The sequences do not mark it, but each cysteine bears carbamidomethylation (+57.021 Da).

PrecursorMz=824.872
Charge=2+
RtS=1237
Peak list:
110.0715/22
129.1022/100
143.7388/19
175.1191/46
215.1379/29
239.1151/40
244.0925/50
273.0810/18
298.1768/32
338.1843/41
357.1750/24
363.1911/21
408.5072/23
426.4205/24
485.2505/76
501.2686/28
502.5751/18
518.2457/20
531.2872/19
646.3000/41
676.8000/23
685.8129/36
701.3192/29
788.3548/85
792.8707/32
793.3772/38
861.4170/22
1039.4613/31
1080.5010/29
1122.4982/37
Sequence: LTTFM(ox)NHSTDFYR [0.99]
Elemental formula: C73H105N19O23S
Share of listed intensity explained: 47%
Bonds covered: 7 of 12
From protein: Uncharacterized protein (H312_00664, A0A059F3X3)
Species: Anncaliia algerae
Annotated peaks: 788.3548 is y6; 485.2505 is y3; 175.1191 is y1; 338.1843 is y2; 793.3772 is precursor-64^2+ iso1; 1122.4982 is y9-64; 792.8707 is precursor-64^2+; 298.1768 is b3-18; 1039.4613 is y8; 215.1379 is b2; 701.3192 is y5; 110.0715 is immonium H

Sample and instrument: Source organism: Anncaliia algerae. The study sought new polar tube proteins of the microsporidian Anncaliia algerae. Polar tubes were purified from germinated spores, and their proteins were extracted in three ways (total extract, SDS extract, and sequential SDS then DTT extract) and identified by LC-MS/MS. Recorded for this sample: material: purified polar tubes from germinated spores; extract: 2.5% SDS extract. For digestion, trypsin was used. Data were collected with HCD fragmentation on Q Exactive HF.